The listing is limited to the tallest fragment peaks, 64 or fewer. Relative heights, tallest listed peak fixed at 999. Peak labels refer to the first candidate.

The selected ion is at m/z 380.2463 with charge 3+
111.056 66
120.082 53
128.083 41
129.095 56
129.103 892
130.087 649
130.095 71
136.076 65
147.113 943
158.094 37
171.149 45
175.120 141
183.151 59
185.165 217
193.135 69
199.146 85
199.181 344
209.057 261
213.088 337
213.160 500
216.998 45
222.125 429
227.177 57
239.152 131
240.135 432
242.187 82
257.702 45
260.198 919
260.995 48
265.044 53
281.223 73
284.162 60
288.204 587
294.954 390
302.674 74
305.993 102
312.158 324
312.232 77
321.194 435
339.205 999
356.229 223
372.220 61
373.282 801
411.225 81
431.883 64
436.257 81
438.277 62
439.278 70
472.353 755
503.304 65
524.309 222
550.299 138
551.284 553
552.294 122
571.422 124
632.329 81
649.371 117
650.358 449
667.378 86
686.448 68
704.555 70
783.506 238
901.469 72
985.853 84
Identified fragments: 147.113 is y1 | 260.198 is y2 | 373.282 is y3 | 472.353 is y4 | 571.422 is y5 | 686.448 is y6 | 783.506 is y7 | 129.103 is y1-H2O | 130.087 is y1-NH3 | 242.187 is y2-H2O | 650.358 is b6-NH3 | 312.158 is int PDV | 312.232 is int VVL | 411.225 is int PDVV | 524.309 is int PDVVL
Call: RAKPDVVLLK
Match confidence: fairly high
Other contenders: n/a
Molecular formula: C52H95N15O13 | Order not fixed by the main ion series: R1-K3

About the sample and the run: The sample originates from Homo sapiens. MS/MS fragmentation: HCD.